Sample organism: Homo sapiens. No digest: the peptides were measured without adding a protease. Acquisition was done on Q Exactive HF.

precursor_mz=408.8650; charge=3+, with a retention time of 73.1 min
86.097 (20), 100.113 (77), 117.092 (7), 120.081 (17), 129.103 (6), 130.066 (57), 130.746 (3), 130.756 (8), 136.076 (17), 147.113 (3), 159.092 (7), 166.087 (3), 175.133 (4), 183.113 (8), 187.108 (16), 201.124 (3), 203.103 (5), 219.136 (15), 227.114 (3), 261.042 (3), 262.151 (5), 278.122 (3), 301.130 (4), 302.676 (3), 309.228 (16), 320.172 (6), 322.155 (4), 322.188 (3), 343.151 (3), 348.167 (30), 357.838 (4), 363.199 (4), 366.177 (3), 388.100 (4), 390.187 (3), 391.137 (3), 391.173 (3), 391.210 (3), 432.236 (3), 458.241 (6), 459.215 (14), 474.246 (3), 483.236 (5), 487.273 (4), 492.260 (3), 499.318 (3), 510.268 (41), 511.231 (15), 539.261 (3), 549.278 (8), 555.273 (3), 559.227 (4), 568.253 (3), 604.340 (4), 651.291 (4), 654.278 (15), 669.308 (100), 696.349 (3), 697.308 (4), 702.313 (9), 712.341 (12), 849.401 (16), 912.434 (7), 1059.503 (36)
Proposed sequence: EVHYWTSRF
Assignment confidence: near certain
Modifications: none
Molecular formula: C58H77N15O15
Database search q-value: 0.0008
Protein match: Bifunctional apoptosis regulator (BFAR, Q9NZS9)
Organism: Homo sapiens
Measured neutral mass: 1223.573 Da
What each peak is:
86.097 20 unknown
100.113 77 unknown
117.092 7 unknown
120.081 17 imm F
129.103 6 unknown
130.066 57 unknown
130.746 3 unknown
130.756 8 unknown
136.076 17 imm Y
147.113 3 unknown
159.092 7 imm W
166.087 3 y1
175.133 4 unknown
183.113 8 unknown
187.108 16 unknown
201.124 3 a2
203.103 5 unknown
219.136 15 unknown
227.114 3 unknown
261.042 3 unknown
262.151 5 unknown
278.122 3 unknown
301.130 4 unknown
302.676 3 unknown
309.228 16 unknown
320.172 6 unknown
322.155 4 unknown
322.188 3 y2
343.151 3 unknown
348.167 30 b3-H2O
357.838 4 unknown
363.199 4 unknown
366.177 3 b3
388.100 4 unknown
390.187 3 unknown
391.137 3 unknown
391.173 3 unknown
391.210 3 y3-H2O
432.236 3 unknown
458.241 6 unknown
459.215 14 unknown
474.246 3 unknown
483.236 5 unknown
487.273 4 unknown
492.260 3 y4-H2O
499.318 3 unknown
510.268 41 y4
511.231 15 b4-H2O
539.261 3 unknown
549.278 8 unknown
555.273 3 unknown
559.227 4 unknown
568.253 3 unknown
604.340 4 unknown
651.291 4 unknown
654.278 15 unknown
669.308 100 unknown
696.349 3 y5
697.308 4 b5-H2O
702.313 9 unknown
712.341 12 unknown
849.401 16 unknown
912.434 7 unknown
1059.503 36 b8